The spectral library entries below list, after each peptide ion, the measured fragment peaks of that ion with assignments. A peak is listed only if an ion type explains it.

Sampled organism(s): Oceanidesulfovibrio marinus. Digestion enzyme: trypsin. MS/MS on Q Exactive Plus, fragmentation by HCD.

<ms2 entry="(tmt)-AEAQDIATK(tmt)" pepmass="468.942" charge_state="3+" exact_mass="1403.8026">
<mz_values>776.469 744.371 727.347 661.441 629.347 548.359 530.349 501.286 483.275 477.322 430.249 376.275 315.130 301.207 265.678 244.092 230.170 102.055 101.071</mz_values>
<intensity_values>3.2 100.0 5.3 3.5 11.7 75.6 25.9 27.1 6.3 50.8 25.0 35.7 3.1 7.4 6.6 5.3 21.8 8.1 6.8</intensity_values>
<assignment>"y5" "b5" "b5-17" "y4" "b4" "y3" "y3-18" "b3" "b3-18" "y2" "b2" "y1" "internal-AQD" "b1" "y3-18^2" "internal-QD" "intact tag" "immonium E" "immonium Q"</assignment>
</ms2>
P(correct): 99%